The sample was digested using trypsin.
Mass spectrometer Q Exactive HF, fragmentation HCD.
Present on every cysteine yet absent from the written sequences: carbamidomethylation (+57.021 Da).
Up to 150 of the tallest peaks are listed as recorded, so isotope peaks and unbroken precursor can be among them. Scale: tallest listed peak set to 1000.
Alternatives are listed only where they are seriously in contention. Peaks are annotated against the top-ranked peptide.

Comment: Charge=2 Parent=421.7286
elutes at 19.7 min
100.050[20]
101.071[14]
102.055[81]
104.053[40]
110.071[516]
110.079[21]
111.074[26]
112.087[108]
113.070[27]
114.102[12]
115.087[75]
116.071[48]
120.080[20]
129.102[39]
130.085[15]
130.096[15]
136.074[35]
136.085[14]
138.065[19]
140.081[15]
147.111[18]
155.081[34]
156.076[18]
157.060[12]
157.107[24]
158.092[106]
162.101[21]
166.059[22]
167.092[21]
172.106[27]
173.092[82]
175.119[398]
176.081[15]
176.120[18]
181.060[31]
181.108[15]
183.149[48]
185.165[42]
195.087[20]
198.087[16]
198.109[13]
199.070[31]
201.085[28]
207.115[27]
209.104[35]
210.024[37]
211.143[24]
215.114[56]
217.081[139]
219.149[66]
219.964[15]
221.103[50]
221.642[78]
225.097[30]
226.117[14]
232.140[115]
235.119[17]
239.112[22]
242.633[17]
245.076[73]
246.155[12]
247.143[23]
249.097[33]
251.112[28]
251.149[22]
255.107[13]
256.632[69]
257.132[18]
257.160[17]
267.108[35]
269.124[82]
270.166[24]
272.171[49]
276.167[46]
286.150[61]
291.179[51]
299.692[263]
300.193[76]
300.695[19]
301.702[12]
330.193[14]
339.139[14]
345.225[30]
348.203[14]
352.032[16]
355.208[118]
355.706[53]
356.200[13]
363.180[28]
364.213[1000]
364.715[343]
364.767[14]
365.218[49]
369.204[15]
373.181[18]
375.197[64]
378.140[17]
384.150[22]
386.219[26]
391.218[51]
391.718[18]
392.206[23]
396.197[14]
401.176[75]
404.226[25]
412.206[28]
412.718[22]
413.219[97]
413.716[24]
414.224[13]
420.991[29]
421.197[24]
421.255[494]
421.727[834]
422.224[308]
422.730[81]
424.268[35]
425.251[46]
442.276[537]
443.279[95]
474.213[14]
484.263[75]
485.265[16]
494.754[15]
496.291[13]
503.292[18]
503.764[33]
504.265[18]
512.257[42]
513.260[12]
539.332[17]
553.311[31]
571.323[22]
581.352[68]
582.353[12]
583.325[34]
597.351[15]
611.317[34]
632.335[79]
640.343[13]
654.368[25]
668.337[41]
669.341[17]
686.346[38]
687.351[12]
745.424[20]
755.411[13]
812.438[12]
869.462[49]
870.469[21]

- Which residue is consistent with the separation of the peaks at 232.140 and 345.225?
  The difference is 113.085, which corresponds to leucine or isoleucine (L/I), residue mass 113.084.

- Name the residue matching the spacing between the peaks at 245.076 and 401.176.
  The separation is 156.100, consistent with arginine (R) at residue mass 156.101.

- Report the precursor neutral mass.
  841.443 Da; that is (m/z − 1.00728) times 2.

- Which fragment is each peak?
  175.119 y1, 232.140 y2, 345.225 y3, 442.276 y4, 221.642 y4++, 299.692 y5++, 364.213 y6++, 245.076 b2, 401.176 b3, 611.317 b5, 668.337 b6, 157.107 y1-H2O, 158.092 y1-NH3, 215.114 y2-NH3, 424.268 y4-H2O, 425.251 y4-NH3, 581.352 y5-NH3, 291.179 y5-NH3++, 355.208 y6-H2O++, 384.150 b3-NH3, 217.081 a2, 373.181 a3, 640.343 a6, 412.718 p-H2O++, 421.727 p++, 183.149 internal PI-CO, 211.143 internal PI, 286.150 internal ER, 496.291 internal ERPI, 102.055 imm E, 112.087 imm R-NH3, 176.120 y1 iso1, 300.193 y5++ iso1, 300.695 y5++ iso2, 355.706 y6-H2O++ iso1, 364.715 y6++ iso1, 365.218 y6++ iso2, 422.224 p++ iso1, 422.730 p++ iso2, 443.279 y4 iso1, 582.353 y5-NH3 iso1, 669.341 b6 iso1

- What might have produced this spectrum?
  DERPIGR
Reliability: high, 99%

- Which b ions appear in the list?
  b2, b3, b5 and b6.

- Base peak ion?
  m/z 364.213 represents y6++, namely the last 6 residues (ERPIGR), charge 2+.

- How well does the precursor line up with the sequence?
  Taking 421.7276 as the calculated m/z, the error equals +2.4 ppm.